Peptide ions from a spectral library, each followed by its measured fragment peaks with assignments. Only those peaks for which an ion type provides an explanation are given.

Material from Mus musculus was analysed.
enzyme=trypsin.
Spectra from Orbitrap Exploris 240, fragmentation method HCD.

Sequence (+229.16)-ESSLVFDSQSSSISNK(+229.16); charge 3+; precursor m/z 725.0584
120.081	435	immonium F
230.170	474	intact tag
376.276	219	y1
490.320	194	y2
533.277	184	b3
577.351	887	y3
646.361	779	b4
690.438	200	y4
745.430	999	b5
777.467	210	y5
864.501	231	y6
892.499	248	b6
951.532	241	y7
1007.526	395	b7
Confidence in the match: 0.99

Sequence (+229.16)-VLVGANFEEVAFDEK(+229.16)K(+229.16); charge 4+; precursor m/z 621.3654
120.081	999	immonium F
230.170	179	intact tag
243.109	42	int. GAN
249.124	49	int. FE-28
259.093	55	int. EE
277.118	89	int. FE
301.243	33	a1
329.239	107	b1
367.270	67	y2^2
376.276	69	y1
406.161	41	int. FEE
431.792	323	y3^2
442.323	243	b2
489.306	254	y4^2
541.392	336	b3
562.840	504	y5^2
598.359	813	y6^2
598.413	446	b4
641.455	60	a5
647.893	402	y7^2
669.451	385	b5
703.409	89	y8-18^2
712.414	384	y8^2
755.499	100	a6
767.929	65	y9-18^2
776.936	216	y9^2
783.494	855	b6
930.563	108	b7
977.604	39	y4
1041.591	98	b8-18
1059.605	55	b8
1188.649	83	b9
1269.703	64	b10-18
Confidence in the match: 0.99